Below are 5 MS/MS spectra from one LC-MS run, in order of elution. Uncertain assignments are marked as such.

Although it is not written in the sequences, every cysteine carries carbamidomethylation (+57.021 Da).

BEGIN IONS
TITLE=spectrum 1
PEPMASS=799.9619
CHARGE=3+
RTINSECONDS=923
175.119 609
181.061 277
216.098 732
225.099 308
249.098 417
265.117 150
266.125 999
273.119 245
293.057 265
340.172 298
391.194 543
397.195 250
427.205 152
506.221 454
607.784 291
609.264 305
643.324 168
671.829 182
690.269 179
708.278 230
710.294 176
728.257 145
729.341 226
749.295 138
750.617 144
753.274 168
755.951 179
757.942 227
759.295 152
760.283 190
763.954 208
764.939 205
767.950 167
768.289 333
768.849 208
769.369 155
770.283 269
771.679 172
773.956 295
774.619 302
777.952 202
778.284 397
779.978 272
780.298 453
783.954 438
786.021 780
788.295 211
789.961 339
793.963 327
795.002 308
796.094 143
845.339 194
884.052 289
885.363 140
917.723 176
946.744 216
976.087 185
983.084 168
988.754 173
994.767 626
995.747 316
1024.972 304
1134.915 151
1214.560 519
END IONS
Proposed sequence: unassigned

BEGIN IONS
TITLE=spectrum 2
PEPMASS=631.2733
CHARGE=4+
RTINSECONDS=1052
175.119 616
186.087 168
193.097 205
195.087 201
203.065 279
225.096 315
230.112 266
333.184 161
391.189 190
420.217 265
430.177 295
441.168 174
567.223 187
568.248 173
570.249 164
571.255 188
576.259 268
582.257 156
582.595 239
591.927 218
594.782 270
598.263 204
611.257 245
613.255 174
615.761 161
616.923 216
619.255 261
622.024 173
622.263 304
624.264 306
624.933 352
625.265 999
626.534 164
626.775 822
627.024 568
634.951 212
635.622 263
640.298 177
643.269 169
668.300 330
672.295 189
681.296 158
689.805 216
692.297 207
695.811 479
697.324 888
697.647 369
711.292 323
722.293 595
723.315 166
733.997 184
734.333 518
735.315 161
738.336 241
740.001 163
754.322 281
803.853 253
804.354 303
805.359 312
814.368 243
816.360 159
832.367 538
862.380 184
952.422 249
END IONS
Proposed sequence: SRRQGSSVSQDSDSEGHSEDSER (80%)
Fragment matches: 175.119 is y1, 391.189 is y3, 430.177 is y7^2+, 594.782 is b11^2+, 626.775 is precursor-H2O^4+, 627.024 is precursor-NH3^4+, 695.811 is b13^2+, 711.292 is b20^3+, 722.293 is y6, 803.853 is b15^2+, 804.354 is b15^2+ M+1, 832.367 is b16^2+

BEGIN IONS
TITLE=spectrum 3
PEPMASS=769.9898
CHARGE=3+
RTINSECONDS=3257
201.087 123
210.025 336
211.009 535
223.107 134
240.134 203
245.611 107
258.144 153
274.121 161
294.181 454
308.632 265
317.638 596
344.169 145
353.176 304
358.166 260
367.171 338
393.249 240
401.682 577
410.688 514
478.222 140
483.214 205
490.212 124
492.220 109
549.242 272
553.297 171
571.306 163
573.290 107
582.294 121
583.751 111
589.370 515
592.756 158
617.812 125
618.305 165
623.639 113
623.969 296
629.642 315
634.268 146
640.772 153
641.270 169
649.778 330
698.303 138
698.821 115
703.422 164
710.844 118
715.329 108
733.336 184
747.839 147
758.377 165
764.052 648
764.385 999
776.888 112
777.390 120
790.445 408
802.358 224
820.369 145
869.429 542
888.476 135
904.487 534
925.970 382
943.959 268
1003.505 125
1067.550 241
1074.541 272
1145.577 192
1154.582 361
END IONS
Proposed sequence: no peptide assigned
Several fragments fit a peptide of similar m/z: EAEKLGQGVNHAADQAGKEVEK (3+), giving 201.087 is b2, 571.306 is b5, 888.476 is y8, 1003.505 is y9, 1074.541 is y10, 1145.577 is y11

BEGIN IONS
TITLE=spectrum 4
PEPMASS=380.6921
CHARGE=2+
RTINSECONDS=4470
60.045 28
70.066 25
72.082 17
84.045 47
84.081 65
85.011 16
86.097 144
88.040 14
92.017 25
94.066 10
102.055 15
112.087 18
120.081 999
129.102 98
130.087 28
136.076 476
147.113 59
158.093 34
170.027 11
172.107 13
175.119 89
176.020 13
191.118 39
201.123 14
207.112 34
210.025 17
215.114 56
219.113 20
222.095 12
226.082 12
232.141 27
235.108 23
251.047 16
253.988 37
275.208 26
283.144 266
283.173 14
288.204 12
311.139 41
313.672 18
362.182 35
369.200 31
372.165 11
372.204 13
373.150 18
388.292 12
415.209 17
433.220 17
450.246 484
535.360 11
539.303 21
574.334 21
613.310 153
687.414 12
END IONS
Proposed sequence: unidentified

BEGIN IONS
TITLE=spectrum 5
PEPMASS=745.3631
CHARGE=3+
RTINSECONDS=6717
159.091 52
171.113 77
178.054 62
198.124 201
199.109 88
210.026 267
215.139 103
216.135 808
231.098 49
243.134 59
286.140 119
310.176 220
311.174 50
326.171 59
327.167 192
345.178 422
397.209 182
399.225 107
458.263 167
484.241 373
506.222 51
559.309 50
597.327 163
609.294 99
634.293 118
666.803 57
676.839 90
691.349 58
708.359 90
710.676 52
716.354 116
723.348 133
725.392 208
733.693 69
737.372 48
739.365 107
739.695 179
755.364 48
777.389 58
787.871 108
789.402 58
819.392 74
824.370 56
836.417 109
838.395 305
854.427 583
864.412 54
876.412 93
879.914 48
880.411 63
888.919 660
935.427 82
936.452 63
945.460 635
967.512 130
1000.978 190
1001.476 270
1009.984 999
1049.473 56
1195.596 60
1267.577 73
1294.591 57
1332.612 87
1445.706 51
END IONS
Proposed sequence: not identified

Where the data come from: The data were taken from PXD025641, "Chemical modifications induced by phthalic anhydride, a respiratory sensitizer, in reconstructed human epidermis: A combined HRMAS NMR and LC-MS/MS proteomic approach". Species: Homo sapiens. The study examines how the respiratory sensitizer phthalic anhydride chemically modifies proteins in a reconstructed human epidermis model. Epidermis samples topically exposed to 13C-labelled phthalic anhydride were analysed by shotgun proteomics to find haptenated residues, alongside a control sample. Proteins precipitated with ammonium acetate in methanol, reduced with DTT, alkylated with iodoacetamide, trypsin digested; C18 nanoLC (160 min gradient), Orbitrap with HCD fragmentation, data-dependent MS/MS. Sample conditions: material: reconstructed human epidermis. Proteolysis was carried out with trypsin. These spectra were measured on Q Exactive HF.